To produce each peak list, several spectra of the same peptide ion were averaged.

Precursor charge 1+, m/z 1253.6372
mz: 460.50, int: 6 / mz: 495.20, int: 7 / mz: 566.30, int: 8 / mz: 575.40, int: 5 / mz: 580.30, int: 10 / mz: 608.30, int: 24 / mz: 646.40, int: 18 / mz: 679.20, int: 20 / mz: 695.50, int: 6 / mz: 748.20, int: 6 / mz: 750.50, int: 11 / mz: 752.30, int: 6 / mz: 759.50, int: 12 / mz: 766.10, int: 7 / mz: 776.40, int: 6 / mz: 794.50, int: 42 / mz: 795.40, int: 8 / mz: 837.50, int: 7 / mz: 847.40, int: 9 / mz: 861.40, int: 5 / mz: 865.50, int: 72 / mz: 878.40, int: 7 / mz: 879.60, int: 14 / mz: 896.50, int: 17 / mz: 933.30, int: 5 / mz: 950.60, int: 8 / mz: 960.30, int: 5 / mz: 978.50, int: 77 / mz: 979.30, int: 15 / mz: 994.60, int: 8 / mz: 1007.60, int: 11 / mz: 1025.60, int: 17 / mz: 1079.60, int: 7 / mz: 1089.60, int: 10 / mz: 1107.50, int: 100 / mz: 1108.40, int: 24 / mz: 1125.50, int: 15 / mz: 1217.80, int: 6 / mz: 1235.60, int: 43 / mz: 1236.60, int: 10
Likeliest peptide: VEEHIADALEK, 0.99
Elemental formula: C54H88N14O20; Calculated monoisotopic mass: 1252.6299 Da; Bonds covered: 9 of 10; From protein: Succinate-semialdehyde dehydrogenase [NADP(+)] GabD (gabD, P25526); Species: Escherichia coli; Residues whose order the peaks leave open: V1-E2
Matched peaks: {"575.40": "y5", "646.40": "y6", "759.50": "y7", "896.50": "y8", "1025.60": "y9", "608.30": "b5", "794.50": "b7", "865.50": "b8", "978.50": "b9", "1107.50": "b10", "1007.60": "y9-H2O", "776.40": "b7-H2O", "847.40": "b8-H2O", "1089.60": "b10-H2O", "580.30": "a5", "1235.60": "p-H2O", "795.40": "b7 isotope", "1108.40": "b10 isotope"}

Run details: The sample material stems from Escherichia coli. MS/MS fragmentation: CID. Expect fragment mass errors of up to 0.5 m/z.